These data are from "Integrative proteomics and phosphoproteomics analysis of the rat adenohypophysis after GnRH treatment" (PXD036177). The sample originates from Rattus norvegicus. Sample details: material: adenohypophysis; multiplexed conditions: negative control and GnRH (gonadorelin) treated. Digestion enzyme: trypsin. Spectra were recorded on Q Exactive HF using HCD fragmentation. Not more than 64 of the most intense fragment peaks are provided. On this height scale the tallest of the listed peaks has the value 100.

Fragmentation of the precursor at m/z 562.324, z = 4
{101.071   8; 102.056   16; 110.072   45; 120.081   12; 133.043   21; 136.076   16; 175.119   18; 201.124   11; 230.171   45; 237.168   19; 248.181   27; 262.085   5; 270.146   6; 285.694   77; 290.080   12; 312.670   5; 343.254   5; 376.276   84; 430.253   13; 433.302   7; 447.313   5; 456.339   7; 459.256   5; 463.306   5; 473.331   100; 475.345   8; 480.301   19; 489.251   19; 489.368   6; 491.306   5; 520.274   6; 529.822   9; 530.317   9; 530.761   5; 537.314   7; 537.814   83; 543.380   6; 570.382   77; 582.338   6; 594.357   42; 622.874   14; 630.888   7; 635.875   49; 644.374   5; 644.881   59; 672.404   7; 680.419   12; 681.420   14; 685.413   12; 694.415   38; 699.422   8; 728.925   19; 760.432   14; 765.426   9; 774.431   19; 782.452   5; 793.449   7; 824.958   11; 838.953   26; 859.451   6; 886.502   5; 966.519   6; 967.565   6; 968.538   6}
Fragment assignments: {"Imm-E": 102.056, "Imm-C(cam)": 133.043, "TV internal": 201.124, "tag ion": 230.171, "y2^2": 237.168, "C(+57.02)E-28 internal": 262.085, "y3^2": 285.694, "C(+57.02)E internal": 290.080, "y1": 376.276, "y2": 473.331, "b5^2": 480.301, "b3": 489.251, "b6^2": 537.814, "y3": 570.382, "b7^2": 594.357, "b8-18^2": 635.875, "b8^2": 644.881, "y4-18": 681.420, "b9-18^2": 685.413, "b9^2": 694.415, "y4": 699.422, "b10-18^2": 765.426, "b10^2": 774.431, "b11^2": 838.953, "y5": 859.451}
Candidate: (+229.16)-GSDIK(+229.16)DLTVC(+57.02)EPPK(+229.16) [0.60]; alternatively (+229.16)-GSDIK(+229.16)DITVC(+57.02)EPPK(+229.16) [0.35]
The sequence fits with Ile and with Leu.